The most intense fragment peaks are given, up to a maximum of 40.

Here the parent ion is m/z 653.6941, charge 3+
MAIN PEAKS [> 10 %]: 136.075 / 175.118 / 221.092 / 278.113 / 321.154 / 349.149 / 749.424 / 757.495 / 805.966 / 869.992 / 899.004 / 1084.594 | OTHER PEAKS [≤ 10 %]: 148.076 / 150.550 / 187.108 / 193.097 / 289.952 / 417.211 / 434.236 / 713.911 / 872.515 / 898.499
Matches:
1) YGGALASVRPDDLASIVVR [0.99]
Modifications: none | Molecular formula: C86H143N25O27 | Theoretical neutral mass: 1958.0585 Da | Precursor error: +1.0 ppm | Intensity explained: 88% | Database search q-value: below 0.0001 | Neutral mass: 1958.060 Da | Order taken from the database: S7-R9, P10-D11, L13-V18
Matched peaks:
| m/z | ion |
|---|---|
| 136.075 | imm. Y |
| 175.118 | y1 |
| 187.108 | int. SV |
| 193.097 | a2 |
| 221.092 | b2 |
| 278.113 | b3 |
| 321.154 | a4 |
| 349.149 | b4 |
| 713.911 | y13^2 |
| 749.424 | y14^2 |
| 757.495 | y7 |
| 805.966 | y15^2 |
| 869.992 | y17^2 |
| 872.515 | y8 |
| 898.499 | y18^2 |
| 1084.594 | y10 |

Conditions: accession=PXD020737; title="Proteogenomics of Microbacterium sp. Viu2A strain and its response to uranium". Sample species: Microbacterium sp. Sample conditions: strain: Viu2A. Cleaved with trypsin. The peptides were measured on Q Exactive HF.